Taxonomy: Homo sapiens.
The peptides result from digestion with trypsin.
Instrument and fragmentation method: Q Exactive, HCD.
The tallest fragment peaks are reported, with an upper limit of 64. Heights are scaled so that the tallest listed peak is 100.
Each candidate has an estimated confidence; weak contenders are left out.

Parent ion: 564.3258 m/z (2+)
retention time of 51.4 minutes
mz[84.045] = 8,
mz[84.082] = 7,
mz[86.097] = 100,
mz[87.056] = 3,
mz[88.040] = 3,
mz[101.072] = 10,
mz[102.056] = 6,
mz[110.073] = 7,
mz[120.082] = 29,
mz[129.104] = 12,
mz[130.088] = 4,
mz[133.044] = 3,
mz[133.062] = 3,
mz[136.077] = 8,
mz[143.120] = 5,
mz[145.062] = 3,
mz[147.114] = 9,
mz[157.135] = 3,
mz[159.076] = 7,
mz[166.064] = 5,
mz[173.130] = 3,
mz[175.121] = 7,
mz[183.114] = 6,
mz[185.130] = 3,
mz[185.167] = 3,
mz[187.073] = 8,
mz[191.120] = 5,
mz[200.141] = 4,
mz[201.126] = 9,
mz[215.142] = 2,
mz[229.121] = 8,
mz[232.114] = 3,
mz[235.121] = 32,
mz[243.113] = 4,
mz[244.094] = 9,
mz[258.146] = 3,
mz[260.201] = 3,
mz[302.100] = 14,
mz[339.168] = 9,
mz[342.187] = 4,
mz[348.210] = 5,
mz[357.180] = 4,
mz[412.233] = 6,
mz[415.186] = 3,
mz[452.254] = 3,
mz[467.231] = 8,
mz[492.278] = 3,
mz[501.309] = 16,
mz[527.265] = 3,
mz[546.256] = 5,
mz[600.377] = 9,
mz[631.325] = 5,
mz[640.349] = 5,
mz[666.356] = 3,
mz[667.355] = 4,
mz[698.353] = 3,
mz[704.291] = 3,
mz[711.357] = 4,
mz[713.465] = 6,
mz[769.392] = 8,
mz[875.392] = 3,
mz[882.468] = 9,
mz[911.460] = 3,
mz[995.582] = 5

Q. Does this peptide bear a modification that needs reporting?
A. No, none.

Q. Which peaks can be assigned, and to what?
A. 147.114 [y1], 501.309 [y5], 600.377 [y6], 713.465 [y7], 187.073 [b2], 302.100 [b3], 415.186 [b4], 882.468 [b9], 129.104 [y1-H2O], 130.088 [y1-NH3], 995.582 [y10-NH3], 88.040 [a1], 159.076 [a2], 258.146 [internal-ASV], 84.082 [imm(K-NH3)], 86.097 [imm(L/I)]

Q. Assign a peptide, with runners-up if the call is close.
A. DADLLVPASVK, firm, 99%

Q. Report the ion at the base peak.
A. The identity of the m/z 86.097 peak is imm(L/I): the immonium ion of leucine or isoleucine.

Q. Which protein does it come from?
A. PH-interacting protein (PHIP, Q8WWQ0), residues 1726 to 1736.

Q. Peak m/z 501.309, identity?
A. It is y5 at m/z 501.309: the last 5 residues (PASVK), charge 1+.